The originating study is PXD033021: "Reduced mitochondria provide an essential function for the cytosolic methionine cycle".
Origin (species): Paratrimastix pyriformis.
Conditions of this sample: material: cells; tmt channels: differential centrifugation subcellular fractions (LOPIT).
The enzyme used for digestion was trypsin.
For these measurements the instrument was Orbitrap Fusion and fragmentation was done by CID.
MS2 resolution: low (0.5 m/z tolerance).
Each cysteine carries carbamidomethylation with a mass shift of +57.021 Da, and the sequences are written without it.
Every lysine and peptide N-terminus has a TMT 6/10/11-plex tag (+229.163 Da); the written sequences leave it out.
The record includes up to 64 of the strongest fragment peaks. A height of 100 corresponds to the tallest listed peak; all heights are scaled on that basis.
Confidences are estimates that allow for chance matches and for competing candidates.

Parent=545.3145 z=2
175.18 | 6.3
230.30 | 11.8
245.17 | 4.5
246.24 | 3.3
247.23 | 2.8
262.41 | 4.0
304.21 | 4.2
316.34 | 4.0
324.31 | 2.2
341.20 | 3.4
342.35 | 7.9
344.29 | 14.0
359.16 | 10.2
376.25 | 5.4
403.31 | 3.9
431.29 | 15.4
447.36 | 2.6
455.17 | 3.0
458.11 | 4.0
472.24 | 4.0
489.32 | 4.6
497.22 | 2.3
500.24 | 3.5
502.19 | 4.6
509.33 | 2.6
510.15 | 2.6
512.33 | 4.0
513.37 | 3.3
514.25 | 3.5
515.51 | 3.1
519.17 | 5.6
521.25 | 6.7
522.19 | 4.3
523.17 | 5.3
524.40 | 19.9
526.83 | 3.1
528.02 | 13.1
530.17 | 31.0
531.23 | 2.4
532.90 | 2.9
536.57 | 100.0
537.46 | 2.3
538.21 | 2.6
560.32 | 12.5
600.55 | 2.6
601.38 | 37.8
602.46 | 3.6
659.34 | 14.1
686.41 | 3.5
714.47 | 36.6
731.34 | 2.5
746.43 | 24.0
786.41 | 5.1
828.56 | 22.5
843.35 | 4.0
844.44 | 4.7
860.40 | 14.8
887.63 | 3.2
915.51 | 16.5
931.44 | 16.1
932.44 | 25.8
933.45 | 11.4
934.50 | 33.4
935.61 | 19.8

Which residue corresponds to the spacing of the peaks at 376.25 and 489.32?
The spacing comes out at 113.07. That corresponds to leucine or isoleucine (L/I), residue mass 113.08.

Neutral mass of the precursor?
Computed: 1088.614 Da. Method: (m/z − 1.00728) × 2.

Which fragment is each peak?
175.18 is y1 | 376.25 is y3 | 489.32 is y4 | 560.32 is y5 | 659.34 is y6 | 746.43 is y7 | 344.29 is b1 | 431.29 is b2 | 530.17 is b3 | 601.38 is b4 | 714.47 is b5 | 828.56 is b6 | 915.51 is b7 | 359.16 is y3-NH3 | 472.24 is y4-NH3 | 512.33 is b3-H2O | 316.34 is a1 | 403.31 is a2 | 536.57 is precursor-H2O^2 | 531.23 is b3 13C | 602.46 is b4 13C

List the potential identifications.
NSVALNSR
Posterior probability: 99%
Competing matches: none

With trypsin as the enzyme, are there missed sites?
Missed cleavages: none.

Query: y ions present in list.
y1, y3, y4, y5, y6 and y7.

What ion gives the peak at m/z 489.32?
The ion at m/z 489.32 is y4, corresponding to the last 4 residues (LNSR), charge 1+.